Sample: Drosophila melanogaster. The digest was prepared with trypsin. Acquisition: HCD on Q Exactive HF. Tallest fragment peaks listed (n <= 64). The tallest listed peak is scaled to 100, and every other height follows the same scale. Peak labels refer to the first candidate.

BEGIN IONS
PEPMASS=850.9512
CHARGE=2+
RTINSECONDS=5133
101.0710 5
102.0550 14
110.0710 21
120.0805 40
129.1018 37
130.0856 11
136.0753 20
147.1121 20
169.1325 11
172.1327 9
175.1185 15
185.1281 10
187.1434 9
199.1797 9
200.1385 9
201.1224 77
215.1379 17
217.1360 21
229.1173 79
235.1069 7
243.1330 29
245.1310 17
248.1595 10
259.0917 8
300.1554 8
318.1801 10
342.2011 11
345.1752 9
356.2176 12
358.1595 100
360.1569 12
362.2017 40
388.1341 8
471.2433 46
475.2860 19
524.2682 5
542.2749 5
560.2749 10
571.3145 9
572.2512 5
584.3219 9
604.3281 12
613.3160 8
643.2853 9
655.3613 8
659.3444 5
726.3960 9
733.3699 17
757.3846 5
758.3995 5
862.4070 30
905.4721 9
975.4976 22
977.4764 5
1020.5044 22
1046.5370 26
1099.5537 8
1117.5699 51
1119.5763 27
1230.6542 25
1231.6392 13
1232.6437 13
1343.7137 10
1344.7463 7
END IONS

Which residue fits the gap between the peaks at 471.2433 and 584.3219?
The spacing of 113.0786 matches leucine or isoleucine (L/I), whose residue mass is 113.0841.

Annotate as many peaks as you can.
147.1121 y1+
248.1595 y2+
362.2017 y3+
475.2860 y4+
604.3281 y5+
733.3699 y6+
862.4070 y7+
975.4976 y8+
1046.5370 y9+
1117.5699 y10+
1230.6542 y11+
229.1173 b2+
358.1595 b3+
471.2433 b4+
584.3219 b5+
655.3613 b6+
726.3960 b7+
129.1018 y1-H2O+
130.0856 y1-NH3+
345.1752 y3-NH3+
1099.5537 y10-H2O+
201.1224 a2+
185.1281 int. LA
215.1379 int. LE-CO
243.1330 int. LE
259.0917 int. EE
356.2176 int. LEL
388.1341 int. EEE
102.0550 imm E

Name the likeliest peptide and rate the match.
DLELLAAIEEEINTK
Assignment confidence: secure
Alternative assignments: none

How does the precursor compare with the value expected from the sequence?
The theoretical m/z is 850.9513, which gives an error of -0.1 ppm.

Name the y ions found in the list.
y1, y2, y3, y4, y5, y6, y7, y8, y9, y10 and y11.